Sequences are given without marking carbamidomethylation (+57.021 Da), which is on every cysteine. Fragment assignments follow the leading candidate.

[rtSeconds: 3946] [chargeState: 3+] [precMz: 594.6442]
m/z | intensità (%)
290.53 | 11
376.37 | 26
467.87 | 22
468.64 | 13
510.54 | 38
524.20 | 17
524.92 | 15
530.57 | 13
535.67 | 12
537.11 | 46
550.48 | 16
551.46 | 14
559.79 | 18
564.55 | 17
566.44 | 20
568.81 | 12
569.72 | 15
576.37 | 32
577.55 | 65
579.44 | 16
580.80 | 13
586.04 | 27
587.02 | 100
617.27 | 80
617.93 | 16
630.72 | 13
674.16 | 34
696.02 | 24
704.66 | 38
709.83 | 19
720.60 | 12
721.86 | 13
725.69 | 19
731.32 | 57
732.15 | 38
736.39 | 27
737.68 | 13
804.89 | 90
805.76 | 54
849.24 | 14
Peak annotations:
y10++: 568.81
y5: 579.44
y11++: 617.27
y13++: 731.32
y14++ or b15++: 804.89
Peptide matches:
  SSFDLPDTLQVPGLHR (0.90)
Elemental formula: C79H124N22O25
Calculated mass: 1780.9108 Da
Mass error: -0.0 ppm
Backbone bonds with an ion: 4 of 15
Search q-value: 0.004
Precursor neutral mass: 1780.911 Da

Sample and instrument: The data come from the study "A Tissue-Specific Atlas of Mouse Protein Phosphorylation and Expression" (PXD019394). Sample source (organism): Mus musculus. Recorded for this sample: run type: fraction series; material: brain; extract: whole proteome, in-gel tryptic digest; fraction: 2. The protein sample was treated with trypsin for digestion. Spectra from LTQ Orbitrap, fragmentation method CID. Low-resolution MS/MS; allow 0.5 m/z on fragment masses.